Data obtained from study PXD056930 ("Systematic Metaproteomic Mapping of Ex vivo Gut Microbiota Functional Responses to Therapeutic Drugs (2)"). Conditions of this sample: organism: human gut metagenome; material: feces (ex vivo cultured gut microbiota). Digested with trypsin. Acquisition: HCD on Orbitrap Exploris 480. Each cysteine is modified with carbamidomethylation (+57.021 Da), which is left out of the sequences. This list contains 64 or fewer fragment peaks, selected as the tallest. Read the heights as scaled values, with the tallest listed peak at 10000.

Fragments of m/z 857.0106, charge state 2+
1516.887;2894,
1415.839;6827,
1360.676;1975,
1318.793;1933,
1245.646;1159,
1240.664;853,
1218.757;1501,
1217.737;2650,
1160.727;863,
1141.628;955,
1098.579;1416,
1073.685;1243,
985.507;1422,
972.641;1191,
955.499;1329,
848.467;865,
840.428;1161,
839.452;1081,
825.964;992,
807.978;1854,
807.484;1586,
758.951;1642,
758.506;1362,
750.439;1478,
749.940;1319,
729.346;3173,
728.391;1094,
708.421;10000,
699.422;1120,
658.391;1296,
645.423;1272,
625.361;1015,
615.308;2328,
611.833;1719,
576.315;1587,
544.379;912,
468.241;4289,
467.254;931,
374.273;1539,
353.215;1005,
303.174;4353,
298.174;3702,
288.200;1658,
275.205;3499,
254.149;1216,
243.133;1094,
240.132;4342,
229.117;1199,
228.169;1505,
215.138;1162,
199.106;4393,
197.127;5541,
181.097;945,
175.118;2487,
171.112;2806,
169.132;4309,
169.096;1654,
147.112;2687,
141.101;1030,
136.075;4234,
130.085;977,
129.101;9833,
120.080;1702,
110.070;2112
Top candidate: VPTPTGSTTILTAVVKK [high]
Molecular formula: C77H137N19O24; Error: -1.0 ppm; Share of listed intensity explained: 57%; Backbone bonds with an ion: 14 of 16; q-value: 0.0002; Precursor neutral mass: 1712.007 Da
Matched peaks: y14^2+ at 708.421, y1-18 at 129.101, y14 at 1415.839, b2 at 197.127, int PT at 199.106, a2 at 169.132, b3 at 298.174, y2 at 275.205, y15 at 1516.887, int AV at 171.112, y1 at 147.112, y12 at 1217.737, y13 at 1318.793, y15^2+ at 758.951, y3 at 374.273, int VK at 228.169, y15-17^2+ at 750.439, y7 at 758.506, b10 at 955.499, y15-18^2+ at 749.940, y6 at 645.423, y10 at 1073.685, y9 at 972.641, int TI at 215.138, y14-18^2+ at 699.422, y1-17 at 130.085, int PT-18 at 181.097, y5 at 544.379, y11 at 1160.727, b13 at 1240.664